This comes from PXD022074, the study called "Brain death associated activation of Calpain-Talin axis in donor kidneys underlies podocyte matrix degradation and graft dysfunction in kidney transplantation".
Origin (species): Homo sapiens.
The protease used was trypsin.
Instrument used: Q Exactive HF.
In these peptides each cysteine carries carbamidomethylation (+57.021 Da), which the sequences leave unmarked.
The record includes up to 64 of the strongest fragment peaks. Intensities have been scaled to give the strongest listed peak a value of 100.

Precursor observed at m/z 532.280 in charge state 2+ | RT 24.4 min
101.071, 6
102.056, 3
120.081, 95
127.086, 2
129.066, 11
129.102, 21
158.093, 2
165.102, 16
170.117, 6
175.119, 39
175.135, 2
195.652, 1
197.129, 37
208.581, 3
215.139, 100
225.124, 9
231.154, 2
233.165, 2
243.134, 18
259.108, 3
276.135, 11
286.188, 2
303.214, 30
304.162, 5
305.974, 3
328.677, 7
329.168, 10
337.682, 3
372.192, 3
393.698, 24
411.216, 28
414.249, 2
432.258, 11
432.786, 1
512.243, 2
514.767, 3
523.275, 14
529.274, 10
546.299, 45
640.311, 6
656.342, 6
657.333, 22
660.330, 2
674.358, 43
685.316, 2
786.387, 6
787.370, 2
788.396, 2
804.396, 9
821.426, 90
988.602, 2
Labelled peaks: 175.119 = y1 | 303.214 = y2 | 432.258 = y3 | 546.299 = y4 | 674.358 = y5 | 337.682 = y5^2 | 821.426 = y6 | 411.216 = y6^2 | 243.134 = b2 | 158.093 = y1-NH3 | 286.188 = y2-NH3 | 414.249 = y3-H2O | 529.274 = y4-NH3 | 656.342 = y5-H2O | 657.333 = y5-NH3 | 328.677 = y5-H2O^2 | 329.168 = y5-NH3^2 | 804.396 = y6-NH3 | 225.124 = b2-H2O | 372.192 = b3-H2O | 102.056 = a1 | 215.139 = a2 | 523.275 = parent-H2O^2 | 276.135 = int. FQ | 101.071 = immonium Q | 120.081 = immonium F
Candidate: EIFQNEKR (prob. 99%)
Modified residues: none; Molecular formula: C46H74N14O15; Calculated monoisotopic mass: 1062.5458 Da; Bond coverage: 6 of 7; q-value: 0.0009; Species: Homo sapiens; Precursor neutral mass: 1062.545 Da; Residues the ladder does not order: E1-I2